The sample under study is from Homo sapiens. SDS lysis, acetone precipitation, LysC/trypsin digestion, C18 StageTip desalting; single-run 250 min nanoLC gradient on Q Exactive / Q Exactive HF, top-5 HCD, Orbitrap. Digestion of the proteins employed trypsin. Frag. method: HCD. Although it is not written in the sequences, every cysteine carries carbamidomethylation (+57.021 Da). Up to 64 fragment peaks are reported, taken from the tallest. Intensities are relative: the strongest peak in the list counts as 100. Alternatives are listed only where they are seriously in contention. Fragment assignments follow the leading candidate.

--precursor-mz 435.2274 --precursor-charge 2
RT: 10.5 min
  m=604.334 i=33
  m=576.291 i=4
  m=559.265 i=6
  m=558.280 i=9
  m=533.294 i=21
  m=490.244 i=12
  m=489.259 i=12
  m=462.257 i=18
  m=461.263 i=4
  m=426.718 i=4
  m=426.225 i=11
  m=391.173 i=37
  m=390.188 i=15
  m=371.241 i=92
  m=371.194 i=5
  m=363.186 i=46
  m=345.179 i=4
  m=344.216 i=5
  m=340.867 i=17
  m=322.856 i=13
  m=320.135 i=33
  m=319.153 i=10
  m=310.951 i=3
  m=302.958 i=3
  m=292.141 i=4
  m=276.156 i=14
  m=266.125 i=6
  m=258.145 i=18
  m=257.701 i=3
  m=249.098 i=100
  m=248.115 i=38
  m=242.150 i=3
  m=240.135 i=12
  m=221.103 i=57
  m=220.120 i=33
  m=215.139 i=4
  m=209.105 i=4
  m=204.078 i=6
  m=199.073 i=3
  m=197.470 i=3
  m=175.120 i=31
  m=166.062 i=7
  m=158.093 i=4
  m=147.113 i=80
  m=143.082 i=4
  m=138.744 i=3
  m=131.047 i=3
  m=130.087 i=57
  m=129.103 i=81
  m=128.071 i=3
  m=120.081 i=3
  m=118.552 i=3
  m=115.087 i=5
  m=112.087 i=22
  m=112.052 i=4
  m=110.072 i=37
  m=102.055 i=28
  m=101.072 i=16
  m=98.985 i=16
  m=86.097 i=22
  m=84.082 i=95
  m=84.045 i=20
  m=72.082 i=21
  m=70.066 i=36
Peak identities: 147.11: y1 | 276.16: y2 | 363.19: y3 | 462.26: y4 | 533.29: y5 | 604.33: y6 | 371.19: y7^2 | 266.13: b2 | 129.10: y1-H2O | 130.09: y1-NH3 | 258.15: y2-H2O | 345.18: y3-H2O | 248.12: b2-H2O | 249.10: b2-NH3 | 319.15: b3-H2O | 320.14: b3-NH3 | 390.19: b4-H2O | 391.17: b4-NH3 | 489.26: b5-H2O | 490.24: b5-NH3 | 576.29: b6-H2O | 101.07: a1 | 426.23: precursor-H2O^2 | 426.72: precursor-NH3^2 | 115.09: internal AA-CO | 143.08: internal AA | 209.11: internal HA | 242.15: internal AAV | 72.08: Imm-V | 84.05: Imm-E-H2O | 84.08: Imm-K-NH3 | 102.06: Imm-E | 110.07: Imm-H
First choice: QHAAVSEK (99%)
Mods: none
Calculated monoisotopic mass: 868.4403 Da
Mass error: -0.0 ppm
Backbone bonds with an ion: 7 of 7
From protein: Sister chromatid cohesion protein PDS5 homolog B (PDS5B, Q9NTI5)
Neutral mass: 868.440 Da
Order not fixed by the main ion series: none